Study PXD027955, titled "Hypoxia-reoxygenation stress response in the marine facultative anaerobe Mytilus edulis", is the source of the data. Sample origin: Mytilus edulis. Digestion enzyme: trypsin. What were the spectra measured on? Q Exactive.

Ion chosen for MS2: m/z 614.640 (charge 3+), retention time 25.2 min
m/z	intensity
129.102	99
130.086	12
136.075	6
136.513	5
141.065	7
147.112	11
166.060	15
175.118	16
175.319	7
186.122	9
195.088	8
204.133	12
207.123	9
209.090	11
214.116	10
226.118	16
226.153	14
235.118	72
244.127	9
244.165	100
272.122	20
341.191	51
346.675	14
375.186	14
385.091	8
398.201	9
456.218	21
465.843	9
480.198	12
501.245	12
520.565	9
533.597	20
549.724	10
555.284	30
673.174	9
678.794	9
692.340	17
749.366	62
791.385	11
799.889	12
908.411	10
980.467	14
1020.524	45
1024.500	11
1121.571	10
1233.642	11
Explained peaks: 147.11 [y1 +K] | 204.13 [y2 +G] | 341.19 [y3 +H] | 456.22 [y4 +D] | 555.28 [y5 +V] | 692.34 [y6 +H] | 346.68 [y6²⁺] | 749.37 [y7 +G] | 375.19 [y7²⁺] | 1020.52 [y10 +GTI] | 501.25 [y14³⁺] | 799.89 [y15²⁺ +P] | 533.60 [y15³⁺] | 244.13 [b2 +DK] | 980.47 [b9] | 129.10 [y1-H2O] | 130.09 [y1-NH3] | 186.12 [y2-H2O] | 791.39 [y15-NH3²⁺] | 226.12 [b2-H2O] | 480.20 [internal-PHMN]
Assignment: DKPHMNVGTIGHVDHGK
Confidence: 0.99
Modified residues: none
Molecular formula: C78H124N26O24S
Calculated mass: 1840.9002 Da
Matched intensity: 55%
Backbone bonds with an ion: 11 of 16
Measured neutral mass: 1840.898 Da